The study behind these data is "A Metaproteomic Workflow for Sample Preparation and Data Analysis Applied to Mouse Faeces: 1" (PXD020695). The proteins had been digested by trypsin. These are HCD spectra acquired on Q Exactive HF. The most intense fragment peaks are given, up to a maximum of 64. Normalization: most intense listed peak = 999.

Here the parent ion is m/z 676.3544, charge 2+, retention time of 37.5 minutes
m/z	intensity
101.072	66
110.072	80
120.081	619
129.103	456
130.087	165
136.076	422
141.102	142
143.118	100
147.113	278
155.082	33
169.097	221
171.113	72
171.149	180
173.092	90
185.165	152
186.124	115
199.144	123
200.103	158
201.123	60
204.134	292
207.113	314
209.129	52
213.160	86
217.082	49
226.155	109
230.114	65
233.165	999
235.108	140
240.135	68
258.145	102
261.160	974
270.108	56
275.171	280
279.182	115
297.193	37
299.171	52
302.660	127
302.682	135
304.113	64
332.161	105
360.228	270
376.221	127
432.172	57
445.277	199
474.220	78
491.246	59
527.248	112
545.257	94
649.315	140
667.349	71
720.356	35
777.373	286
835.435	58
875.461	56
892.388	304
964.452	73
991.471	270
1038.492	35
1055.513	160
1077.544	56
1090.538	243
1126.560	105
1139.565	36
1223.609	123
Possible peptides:
  KPAYGGFADGLAGK, 99%
Precursor error: +0.8 ppm
Explained intensity: 38%
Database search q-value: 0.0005
What each peak is:
  120.081 immonium F
  129.103 y1-H2O
  130.087 y1-NH3
  136.076 immonium Y
  147.113 y1
  186.124 y2-H2O
  204.134 y2
  209.129 b2-NH3
  226.155 b2
  258.145 y3-NH3
  275.171 y3
  279.182 b3-H2O
  297.193 b3
  299.171 internal-GLAG
  332.161 internal-PAY
  445.277 y5
  474.220 b10-NH3²⁺
  667.349 precursor-H2O²⁺
  835.435 y9
  964.452 b10
  1038.492 y11-NH3
  1055.513 y11
  1077.544 b11
  1126.560 y12
  1223.609 y13